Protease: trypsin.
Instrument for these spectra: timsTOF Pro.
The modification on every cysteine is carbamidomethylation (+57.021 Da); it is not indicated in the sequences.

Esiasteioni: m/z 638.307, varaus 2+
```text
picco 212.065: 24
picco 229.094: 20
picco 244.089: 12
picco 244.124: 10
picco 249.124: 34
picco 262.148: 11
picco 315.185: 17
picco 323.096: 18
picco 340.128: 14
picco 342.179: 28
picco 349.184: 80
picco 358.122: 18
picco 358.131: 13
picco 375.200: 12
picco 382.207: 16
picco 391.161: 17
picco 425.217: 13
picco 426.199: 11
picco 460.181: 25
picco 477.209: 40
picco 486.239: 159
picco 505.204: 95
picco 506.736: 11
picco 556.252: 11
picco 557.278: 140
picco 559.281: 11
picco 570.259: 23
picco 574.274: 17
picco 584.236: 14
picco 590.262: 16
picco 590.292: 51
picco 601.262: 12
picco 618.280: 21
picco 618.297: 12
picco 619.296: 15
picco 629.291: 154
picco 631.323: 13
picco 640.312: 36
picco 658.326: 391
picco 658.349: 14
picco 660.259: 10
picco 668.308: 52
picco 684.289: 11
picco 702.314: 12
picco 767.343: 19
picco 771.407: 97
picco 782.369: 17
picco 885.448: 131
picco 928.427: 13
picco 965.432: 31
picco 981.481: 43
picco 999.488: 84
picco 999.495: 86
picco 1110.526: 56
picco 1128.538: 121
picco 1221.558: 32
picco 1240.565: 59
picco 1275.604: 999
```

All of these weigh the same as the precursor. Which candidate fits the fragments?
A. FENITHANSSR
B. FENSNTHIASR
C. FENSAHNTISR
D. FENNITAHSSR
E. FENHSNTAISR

Pick D, FENNITAHSSR.

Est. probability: 99%
Annotated peaks:
y2: 262.148
y3: 349.184
y4: 486.239
y5: 557.278
y6: 658.326
y7: 771.407
y8: 885.448
y9: 999.495
y10: 1128.538
b3: 391.161
b4: 505.204
b5: 618.280
y6-H2O: 640.312
y9-H2O: 981.481
y10-H2O: 1110.526
y10-NH3(2+): 556.252
b5-NH3: 601.262
b6-NH3: 702.314
a2: 249.124
a4: 477.209
a5: 590.292
p-H2O(2+): 629.291
p: 1275.604
int. NN: 229.094
int. NNI: 342.179